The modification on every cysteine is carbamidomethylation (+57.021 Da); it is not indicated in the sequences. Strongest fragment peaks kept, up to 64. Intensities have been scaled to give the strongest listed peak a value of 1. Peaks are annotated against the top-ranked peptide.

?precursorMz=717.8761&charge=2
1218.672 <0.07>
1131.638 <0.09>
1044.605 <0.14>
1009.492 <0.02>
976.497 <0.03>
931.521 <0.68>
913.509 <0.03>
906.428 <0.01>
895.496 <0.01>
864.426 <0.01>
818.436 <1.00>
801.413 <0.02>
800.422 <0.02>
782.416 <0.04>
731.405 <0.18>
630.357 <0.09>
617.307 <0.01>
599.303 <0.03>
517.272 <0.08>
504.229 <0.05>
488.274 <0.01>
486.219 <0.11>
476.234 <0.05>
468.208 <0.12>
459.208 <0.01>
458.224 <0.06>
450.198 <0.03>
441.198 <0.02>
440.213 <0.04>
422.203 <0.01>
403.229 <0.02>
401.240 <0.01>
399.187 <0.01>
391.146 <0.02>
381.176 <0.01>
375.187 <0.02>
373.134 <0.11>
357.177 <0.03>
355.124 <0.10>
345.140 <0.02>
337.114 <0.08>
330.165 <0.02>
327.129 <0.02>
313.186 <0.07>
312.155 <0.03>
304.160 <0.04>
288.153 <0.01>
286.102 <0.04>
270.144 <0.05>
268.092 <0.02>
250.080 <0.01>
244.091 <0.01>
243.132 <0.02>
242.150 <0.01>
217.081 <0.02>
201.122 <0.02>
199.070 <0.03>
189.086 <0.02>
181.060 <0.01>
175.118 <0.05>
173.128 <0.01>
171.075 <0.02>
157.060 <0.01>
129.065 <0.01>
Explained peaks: y1 +R = 175.118; y2 +E = 304.160; y3 +V = 403.229; y4 +N = 517.272; y5 +L = 630.357; y6 +T = 731.405; y7 +S = 818.436; y8 +I = 931.521; y9 +L = 1044.605; y10 +S = 1131.638; y11 +S = 1218.672; b2 +ES = 217.081; b4 +SS = 391.146; b5 +L = 504.229; b6 +I = 617.307; y7-18 = 800.422; y7-17 = 801.413; y8-18 = 913.509; b2-18 = 199.070; b3-18 = 286.102; b4-18 = 373.134; b5-18 = 486.219; b6-18 = 599.303; a2 = 189.086; a5 = 476.234; SL-28 internal = 173.128; SL internal = 201.122; SSL-18 internal = 270.144; SSL internal = 288.153; SSSL internal = 375.187; SSLI internal = 401.240
Leading candidate: ESSSLISTLNVER [confident]
Modified residues: none
Monoisotopic mass: 1433.7362 Da
Explained intensity: 77%
Bond coverage: 11 of 12
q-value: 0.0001
Source protein: NAD(P)H-quinone oxidoreductase subunit U, chloroplastic (KIW84_053025, A0A9D4WP75)
Order not shown by the fragments: E1-S2

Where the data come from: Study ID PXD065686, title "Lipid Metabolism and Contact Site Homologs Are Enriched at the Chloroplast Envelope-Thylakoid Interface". Organism of origin: Lathyrus oleraceus. Sample conditions: material: chloroplast membrane fraction; extract: sucrose gradient membrane fraction, in-gel tryptic digest. Protease used: trypsin. The instrument was Orbitrap Eclipse.